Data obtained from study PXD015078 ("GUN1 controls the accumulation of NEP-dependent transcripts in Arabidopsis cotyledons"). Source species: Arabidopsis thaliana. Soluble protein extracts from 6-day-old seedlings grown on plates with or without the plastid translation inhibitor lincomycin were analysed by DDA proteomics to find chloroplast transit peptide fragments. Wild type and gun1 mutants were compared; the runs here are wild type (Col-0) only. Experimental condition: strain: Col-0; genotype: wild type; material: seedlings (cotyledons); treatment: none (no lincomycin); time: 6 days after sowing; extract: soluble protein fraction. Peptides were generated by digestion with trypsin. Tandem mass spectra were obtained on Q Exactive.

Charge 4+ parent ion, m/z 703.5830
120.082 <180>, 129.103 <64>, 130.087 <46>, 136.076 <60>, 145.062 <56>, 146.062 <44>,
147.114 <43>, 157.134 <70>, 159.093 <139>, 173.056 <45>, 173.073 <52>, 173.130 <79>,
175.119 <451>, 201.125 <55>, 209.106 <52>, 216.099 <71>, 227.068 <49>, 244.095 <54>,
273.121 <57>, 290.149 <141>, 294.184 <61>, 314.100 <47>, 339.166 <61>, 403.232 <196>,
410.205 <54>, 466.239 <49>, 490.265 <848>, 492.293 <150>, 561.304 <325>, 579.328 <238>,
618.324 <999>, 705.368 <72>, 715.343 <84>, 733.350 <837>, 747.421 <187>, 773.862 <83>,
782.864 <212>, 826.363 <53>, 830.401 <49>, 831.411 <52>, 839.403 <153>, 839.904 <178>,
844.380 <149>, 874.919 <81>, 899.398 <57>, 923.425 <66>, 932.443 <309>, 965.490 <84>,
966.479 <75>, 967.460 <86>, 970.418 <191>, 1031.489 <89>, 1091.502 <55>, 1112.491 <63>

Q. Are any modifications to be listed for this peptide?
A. Yes, it has dioxidation on W9.

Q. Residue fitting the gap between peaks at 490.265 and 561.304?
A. Gap of 71.039 observed, consistent with residue mass 71.037 for alanine (A).

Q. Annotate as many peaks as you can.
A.
mz,ion
175.119,y1 +R
290.149,y2 +D
403.232,y3 +I
490.265,y4 +S
561.304,y5 +A
618.324,y6 +G
733.350,y7 +D
492.293,b5
579.328,b6 +S
747.421,b8 +PA
965.490,b9 +W(+31.99)
782.864,b14++
839.403,b15++ +L
874.919,b16++ +A
932.443,b17++ +D
273.121,y2-NH3
715.343,y7-H2O
844.380,y8-NH3
773.862,b14-H2O++
830.401,b15-H2O++
923.425,b17-H2O++
1031.489,b19-NH3++
145.062,internal DG-CO
173.056,internal DG
173.130,internal SI-CO
201.125,internal SI
209.106,internal AH
216.099,internal SQ
244.095,internal QD
120.082,imm F
159.093,imm W
839.904,b15++ iso1

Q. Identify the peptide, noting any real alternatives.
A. IGIAHSPAW(+31.99)FEAHDLADSQDGASIDR
Reliability: 0.90

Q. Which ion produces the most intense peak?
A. The peak at m/z 618.324 comes from y6, that is, the last 6 residues (GASIDR), charge 1+.

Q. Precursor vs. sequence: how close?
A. Computed m/z 703.5797, giving +4.7 ppm error.

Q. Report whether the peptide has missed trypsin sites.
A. Missed sites: 0.

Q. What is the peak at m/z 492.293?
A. m/z: 492.293 | Ion: b5 | Description: the first 5 residues (IGIAH), charge 1+